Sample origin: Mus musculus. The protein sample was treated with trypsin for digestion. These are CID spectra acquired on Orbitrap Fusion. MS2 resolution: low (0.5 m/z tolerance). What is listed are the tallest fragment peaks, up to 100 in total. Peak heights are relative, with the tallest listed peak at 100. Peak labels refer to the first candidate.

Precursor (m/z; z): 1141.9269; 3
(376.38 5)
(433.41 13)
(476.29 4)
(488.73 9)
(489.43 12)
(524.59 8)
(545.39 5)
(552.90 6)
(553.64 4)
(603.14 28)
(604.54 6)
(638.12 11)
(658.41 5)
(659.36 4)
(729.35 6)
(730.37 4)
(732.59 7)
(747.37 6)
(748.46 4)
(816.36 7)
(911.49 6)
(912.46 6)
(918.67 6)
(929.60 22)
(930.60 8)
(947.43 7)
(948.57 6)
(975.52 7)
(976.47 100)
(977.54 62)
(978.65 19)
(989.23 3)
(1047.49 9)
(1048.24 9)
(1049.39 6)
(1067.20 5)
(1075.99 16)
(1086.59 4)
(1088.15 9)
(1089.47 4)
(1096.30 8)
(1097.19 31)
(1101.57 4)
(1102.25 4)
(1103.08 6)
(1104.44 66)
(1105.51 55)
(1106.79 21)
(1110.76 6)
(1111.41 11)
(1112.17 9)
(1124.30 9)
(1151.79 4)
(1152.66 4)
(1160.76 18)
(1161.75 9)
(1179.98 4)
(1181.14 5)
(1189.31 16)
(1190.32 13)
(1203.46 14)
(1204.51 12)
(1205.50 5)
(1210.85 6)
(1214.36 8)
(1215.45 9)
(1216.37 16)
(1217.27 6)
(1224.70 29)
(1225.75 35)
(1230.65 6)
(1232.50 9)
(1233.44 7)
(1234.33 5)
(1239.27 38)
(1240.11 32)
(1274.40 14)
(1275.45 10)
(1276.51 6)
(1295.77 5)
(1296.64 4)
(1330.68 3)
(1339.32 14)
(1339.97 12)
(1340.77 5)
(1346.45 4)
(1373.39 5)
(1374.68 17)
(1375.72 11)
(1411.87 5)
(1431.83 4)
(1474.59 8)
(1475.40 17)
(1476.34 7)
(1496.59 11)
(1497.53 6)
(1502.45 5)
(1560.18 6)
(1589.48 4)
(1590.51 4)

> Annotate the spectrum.
mz,ion
603.14,y4+
976.47,y7+ +PFE
488.73,y7++
1047.49,y8+ +A
1104.44,y9+ +G
1203.46,y10+ +V
1274.40,y11+ +A
975.52,y17++
1096.30,y19++ +NQ
1239.27,y22++ +GDI
1295.77,y23++ +I
1339.32,y24++ +S
1374.68,y25++ +A
747.37,b8+
947.43,b10+ +SI
1232.50,b13+ +GDI
1589.48,b16+ +NQD
1075.99,b21++
1111.41,b22++ +A
1160.76,b23++ +V
1189.31,b24++ +G
1224.70,b25++ +A
1496.59,b30++
1214.36,b13-H2O+
1215.45,b25-H2O++ or b13-NH3+
977.54,y7+ iso1
1105.51,y9+ iso1
1204.51,y10+ iso1
1233.44,b13+ iso1
1275.45,y11+ iso1
1590.51,b16+ iso1

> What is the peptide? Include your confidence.
* SAFGISIASIGDINQDGFQDIAVGAPFEGLGK(+229.16), 0.99

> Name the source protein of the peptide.
Integrin alpha-3 (Itga3, Q62470), residues 368 to 399.

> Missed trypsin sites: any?
None present.